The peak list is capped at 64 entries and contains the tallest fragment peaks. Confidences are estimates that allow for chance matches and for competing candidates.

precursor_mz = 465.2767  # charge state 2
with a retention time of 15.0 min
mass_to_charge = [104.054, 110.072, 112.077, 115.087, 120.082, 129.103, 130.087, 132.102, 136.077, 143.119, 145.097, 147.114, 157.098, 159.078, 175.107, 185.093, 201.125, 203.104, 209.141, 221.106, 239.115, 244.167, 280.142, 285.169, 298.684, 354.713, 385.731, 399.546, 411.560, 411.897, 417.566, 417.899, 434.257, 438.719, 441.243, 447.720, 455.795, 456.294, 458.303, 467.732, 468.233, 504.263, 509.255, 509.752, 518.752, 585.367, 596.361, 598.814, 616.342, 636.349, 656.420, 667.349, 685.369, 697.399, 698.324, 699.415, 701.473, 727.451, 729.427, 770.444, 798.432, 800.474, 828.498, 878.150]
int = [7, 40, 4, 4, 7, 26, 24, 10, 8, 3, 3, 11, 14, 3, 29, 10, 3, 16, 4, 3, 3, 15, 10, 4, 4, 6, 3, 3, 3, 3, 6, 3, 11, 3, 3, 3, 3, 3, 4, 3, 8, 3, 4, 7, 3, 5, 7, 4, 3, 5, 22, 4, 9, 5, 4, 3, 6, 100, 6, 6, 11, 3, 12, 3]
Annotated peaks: 132.102 y1, 656.420 y6, 727.451 y7, 828.498 y8, 203.104 b2, 685.369 b7, 185.093 b2-H2O, 667.349 b7-H2O, 175.107 a2, 285.169 int AGR
Best candidate: TTAGRPTIL [0.99]
Modified residues: none; Formula: C40H72N12O13; Theoretical neutral mass: 928.5342 Da; Error: +5.0 ppm; Intensity explained: 38%; Backbone bonds with an ion: 5 of 8; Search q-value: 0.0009; Peptide ends: one end was not made by the enzyme

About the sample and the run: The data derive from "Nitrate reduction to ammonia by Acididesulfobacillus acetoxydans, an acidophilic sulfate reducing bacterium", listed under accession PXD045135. The sample comes from Acididesulfobacillus acetoxydans. Sample conditions: strain: DSM 29876; material: cells; medium: anoxic basal medium with glycerol and yeast extract; time: mid-exponential phase; treatment: nitrate as electron acceptor (20 mM nitrate). Digestion protease: trypsin. Instrument and fragmentation method: Orbitrap Exploris 480, HCD.